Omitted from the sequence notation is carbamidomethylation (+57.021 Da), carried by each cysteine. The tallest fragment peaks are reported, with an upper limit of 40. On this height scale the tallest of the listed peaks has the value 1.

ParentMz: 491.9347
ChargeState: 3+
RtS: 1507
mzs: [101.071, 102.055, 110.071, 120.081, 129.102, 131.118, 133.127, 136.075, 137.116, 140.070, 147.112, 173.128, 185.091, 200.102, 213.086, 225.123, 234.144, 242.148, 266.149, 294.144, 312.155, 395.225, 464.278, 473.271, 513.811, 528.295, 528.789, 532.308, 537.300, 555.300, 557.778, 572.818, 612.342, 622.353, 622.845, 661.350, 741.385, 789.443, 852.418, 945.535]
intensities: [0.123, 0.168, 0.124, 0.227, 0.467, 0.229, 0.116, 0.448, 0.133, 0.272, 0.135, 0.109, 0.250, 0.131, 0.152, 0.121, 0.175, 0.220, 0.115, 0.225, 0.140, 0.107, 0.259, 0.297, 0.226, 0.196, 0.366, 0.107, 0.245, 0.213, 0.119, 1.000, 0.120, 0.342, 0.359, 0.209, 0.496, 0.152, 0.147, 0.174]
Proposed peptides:
#1 ETVAQGVKEGQLSK | secure
Modifications: none
Elemental formula: C62H108N18O23
Error: -0.8 ppm
Share of listed intensity explained: 53%
From protein: Protein SAAL1 (SAAL1, Q96ER3)
Organism: Homo sapiens
Order taken from the database: E1-T2, G6-V7, G10-L12
Peak assignments: {"y11 2+": 572.818, "y1-H2O": 129.102, "y10-NH3 2+": 528.789, "y12 2+": 622.353, "y9 2+": 473.271, "y10 2+": 537.300, "internal QL": 242.148, "y6": 661.350, "y10-H2O 2+": 528.295, "y2": 234.144, "y9": 945.535, "a1": 102.055, "b2-H2O": 213.086, "y7": 789.443, "b3-H2O": 312.155, "y1": 147.112, "internal AQ": 200.102, "imm Q": 101.071, "y7 2+": 395.225, "y5": 532.308}

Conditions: The origin of the sample is Homo sapiens. Sample details: extract: whole proteome; method: triplex SILAC (light/medium/heavy), basic reversed-phase fractionation, Q Exactive; silac mix: light lenalidomide 1 uM, medium lenalidomide 10 uM, heavy DMSO; fraction: 11. Proteins were proteolysed with trypsin. Fragmentation mode: HCD.